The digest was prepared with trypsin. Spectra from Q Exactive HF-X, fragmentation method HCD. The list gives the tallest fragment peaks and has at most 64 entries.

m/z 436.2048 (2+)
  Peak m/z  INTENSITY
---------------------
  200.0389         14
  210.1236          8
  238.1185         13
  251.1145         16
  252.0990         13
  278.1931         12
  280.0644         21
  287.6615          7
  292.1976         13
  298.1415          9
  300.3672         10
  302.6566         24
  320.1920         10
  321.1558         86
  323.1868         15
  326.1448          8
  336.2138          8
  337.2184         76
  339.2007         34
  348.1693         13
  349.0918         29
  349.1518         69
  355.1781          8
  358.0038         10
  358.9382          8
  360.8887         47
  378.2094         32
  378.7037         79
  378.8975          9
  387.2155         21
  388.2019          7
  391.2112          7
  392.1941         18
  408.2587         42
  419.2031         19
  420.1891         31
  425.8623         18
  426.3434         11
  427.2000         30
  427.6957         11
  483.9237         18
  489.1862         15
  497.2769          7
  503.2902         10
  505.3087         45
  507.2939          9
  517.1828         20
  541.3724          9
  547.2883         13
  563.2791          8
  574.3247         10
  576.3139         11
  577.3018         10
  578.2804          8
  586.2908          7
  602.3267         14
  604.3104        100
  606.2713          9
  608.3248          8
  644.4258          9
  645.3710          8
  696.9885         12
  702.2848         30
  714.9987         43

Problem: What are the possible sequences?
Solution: QAS(ph)PAWK(+4)
Certainty: high

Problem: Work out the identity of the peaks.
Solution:
337.2184  y(2)
505.3087  y(4)
408.2587  y(3)
427.2000  parent-H2O^2
349.0918  b(3)-H2O
387.2155  parent-H3PO4^2
517.1828  b(5)-H2O
323.1868  y(6)-H3PO4^2
427.6957  parent-NH3^2
574.3247  y(5)-H3PO4
320.1920  y(2)-NH3
645.3710  y(6)-H3PO4
355.1781  int. PAW

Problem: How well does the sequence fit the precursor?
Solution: Theoretical m/z 436.2042; mass error +1.3 ppm.

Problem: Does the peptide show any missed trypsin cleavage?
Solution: No, none.

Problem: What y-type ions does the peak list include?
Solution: y2, y3 and y4.